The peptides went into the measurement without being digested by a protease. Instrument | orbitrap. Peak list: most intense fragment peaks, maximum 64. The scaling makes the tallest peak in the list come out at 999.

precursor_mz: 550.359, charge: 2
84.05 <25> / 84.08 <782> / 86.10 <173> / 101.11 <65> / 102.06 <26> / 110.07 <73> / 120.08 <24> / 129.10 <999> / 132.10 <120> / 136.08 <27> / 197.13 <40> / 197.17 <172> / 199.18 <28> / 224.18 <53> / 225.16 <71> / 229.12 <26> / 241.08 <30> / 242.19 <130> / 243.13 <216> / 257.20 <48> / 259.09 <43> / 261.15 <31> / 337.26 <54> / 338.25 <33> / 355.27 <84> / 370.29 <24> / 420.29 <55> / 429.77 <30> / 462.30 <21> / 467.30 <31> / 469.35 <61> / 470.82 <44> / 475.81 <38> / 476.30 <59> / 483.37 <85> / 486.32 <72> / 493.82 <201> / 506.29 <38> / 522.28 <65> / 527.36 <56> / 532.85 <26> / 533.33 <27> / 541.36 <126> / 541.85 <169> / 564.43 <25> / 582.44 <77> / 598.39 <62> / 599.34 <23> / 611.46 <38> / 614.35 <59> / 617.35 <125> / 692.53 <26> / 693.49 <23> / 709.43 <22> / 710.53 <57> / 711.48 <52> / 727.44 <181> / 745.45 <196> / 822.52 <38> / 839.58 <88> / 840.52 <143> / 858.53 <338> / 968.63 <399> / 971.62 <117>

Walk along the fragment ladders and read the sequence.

At charge 2+, a precursor m/z of 550.359 gives a neutral mass of 1098.703 Da.

y ladder, read from the C-terminal end, beginning with water plus a proton (19.018):
y1 132.10: +113.08 = L/I
y2 261.15: +129.05 = E
y? 617.35: +356.20 = an unread stretch
y? 745.45: +128.10 = K
y? 858.53: +113.08 = L/I
y? 971.62: +113.09 = L/I
From the last y ion up to MH+: 128.09 = K

b fragments, read from the N-terminus, starting with one proton (1.007):
b2 242.19: +241.18 = a mass that would fit K + L/I
b3 355.27: +113.08 = L/I
b4 483.37: +128.10 = K
b5 611.46: +128.09 = K
b6 710.53: +99.07 = V
b7 839.58: +129.05 = E
The gap from the last b ion to the whole peptide (MH+, less water) is 242.12, which corresponds to a mass that would fit E + L/I, or K + N, or N + Q

KLLKKVEEL matches; calculated mass 1098.701 Da. The ladders do not distinguish L from I.

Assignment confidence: near certain
Matched peaks: immonium E-H2O at 84.05, immonium K-NH3 at 84.08, immonium L/I at 86.10, a1 at 101.11, immonium E at 102.06, y1 at 132.10, b2-H2O at 224.18, b2-NH3 at 225.16, int(VE) at 229.12, int(EE-H2O) at 241.08, b2 at 242.19, y2-H2O at 243.13, int(KK) at 257.20, int(EE) at 259.09, y2 at 261.15, b3-H2O at 337.26, b3-NH3 at 338.25, b3 at 355.27, int(LKK) at 370.29, b7²⁺ at 420.29, y7²⁺ at 429.77, int(LKKV) at 469.35, b8-H2O²⁺ at 475.81, b8-NH3²⁺ at 476.30, b4 at 483.37, y8²⁺ at 486.32, precursor-H2O²⁺ at 541.36, precursor-NH3²⁺ at 541.85, y5-H2O at 599.34, b5 at 611.46, y5 at 617.35, b6-H2O at 692.53, b6 at 710.53, y6-H2O at 727.44, y6 at 745.45, b7 at 839.58, y7-H2O at 840.52, y7 at 858.53, y8 at 971.62